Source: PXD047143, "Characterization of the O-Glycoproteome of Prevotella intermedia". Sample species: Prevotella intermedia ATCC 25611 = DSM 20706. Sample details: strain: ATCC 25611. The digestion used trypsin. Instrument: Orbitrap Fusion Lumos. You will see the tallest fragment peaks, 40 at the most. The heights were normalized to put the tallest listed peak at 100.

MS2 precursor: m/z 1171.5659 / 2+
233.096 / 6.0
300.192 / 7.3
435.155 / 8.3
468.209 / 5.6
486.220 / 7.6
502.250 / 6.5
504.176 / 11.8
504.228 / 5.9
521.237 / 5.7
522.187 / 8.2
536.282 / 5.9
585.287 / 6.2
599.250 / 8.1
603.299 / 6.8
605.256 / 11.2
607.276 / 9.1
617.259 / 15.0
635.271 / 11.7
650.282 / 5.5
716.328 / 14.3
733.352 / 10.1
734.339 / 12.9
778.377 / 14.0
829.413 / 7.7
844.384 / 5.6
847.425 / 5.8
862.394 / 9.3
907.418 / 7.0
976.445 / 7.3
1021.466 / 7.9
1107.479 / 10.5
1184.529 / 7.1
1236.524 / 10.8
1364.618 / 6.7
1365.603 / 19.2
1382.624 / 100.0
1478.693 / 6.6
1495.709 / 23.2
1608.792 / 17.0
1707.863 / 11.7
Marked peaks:
521.237 y4
650.282 y5 +E
778.377 y6 +K
907.418 y7 +E
1021.466 y8 +N
1184.529 y9 +Y
1382.624 y11 +PT
1495.709 y12 +I
1608.792 y13 +I
1707.863 y14 +V
233.096 b2 +MT
435.155 b4 +SD
522.187 b5 +S
635.271 b6 +I
734.339 b7 +V
847.425 b8 +I
1364.618 y11-18
1365.603 y11-17
1478.693 y12-17
504.176 b5-18
617.259 b6-18
716.328 b7-18
829.413 b8-18
607.276 a6
300.192 internal SIV
605.256 internal PTYNE
733.352 internal PTYNEK
Leading candidate: MTSDSIVIIPTYNEKENMEK, confident
Calculated monoisotopic mass: 2341.1181 Da; Error: -0.4 ppm; Backbone bonds with an ion: 13 of 19; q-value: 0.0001; Observed mass: 2341.117 Da